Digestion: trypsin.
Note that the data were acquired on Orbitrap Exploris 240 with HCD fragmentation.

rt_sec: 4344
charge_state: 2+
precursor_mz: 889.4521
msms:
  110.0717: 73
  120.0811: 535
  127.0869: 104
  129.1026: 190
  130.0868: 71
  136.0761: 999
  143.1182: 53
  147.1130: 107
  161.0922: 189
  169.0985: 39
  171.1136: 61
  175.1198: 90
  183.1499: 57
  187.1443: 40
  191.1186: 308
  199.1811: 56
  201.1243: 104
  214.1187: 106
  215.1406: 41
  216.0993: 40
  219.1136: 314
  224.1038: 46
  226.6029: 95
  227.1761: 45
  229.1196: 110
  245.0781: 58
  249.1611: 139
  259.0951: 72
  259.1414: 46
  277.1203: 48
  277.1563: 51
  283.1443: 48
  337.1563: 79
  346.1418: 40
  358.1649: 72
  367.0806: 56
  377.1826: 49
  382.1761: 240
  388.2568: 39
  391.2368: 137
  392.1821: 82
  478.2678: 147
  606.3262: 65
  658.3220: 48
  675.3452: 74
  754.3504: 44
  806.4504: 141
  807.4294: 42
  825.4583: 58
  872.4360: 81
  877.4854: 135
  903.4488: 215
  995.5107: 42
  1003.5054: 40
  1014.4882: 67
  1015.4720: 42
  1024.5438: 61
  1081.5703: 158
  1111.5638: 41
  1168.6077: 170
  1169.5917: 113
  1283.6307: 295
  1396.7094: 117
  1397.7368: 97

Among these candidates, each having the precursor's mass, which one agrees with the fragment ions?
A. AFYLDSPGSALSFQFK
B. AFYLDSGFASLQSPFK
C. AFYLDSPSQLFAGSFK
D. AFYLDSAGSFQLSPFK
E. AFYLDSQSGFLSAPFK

B fits best.

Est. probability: 0.99
Explained peaks: 136.0761: imm(Y) | 120.0811: imm(F) | 219.1136: b2+ | 191.1186: a2+ | 1283.6307: y12+ | 382.1761: b3+ | 129.1026: y1-H2O+ | 1168.6077: y11+ | 1081.5703: y10+ | 478.2678: y4+ | 806.4504: y7+ | 391.2368: y3+ | 877.4854: y8+ | 1396.7094: y13+ | 229.1196: int. LD | 147.1130: y1+ | 201.1243: int. SL | 392.1821: int. YLD | 130.0868: y1-NH3+ | 606.3262: y5+ | 1024.5438: y9+ | 277.1563: y2-NH3+ | 754.3504: b7+ | 216.0993: int. QS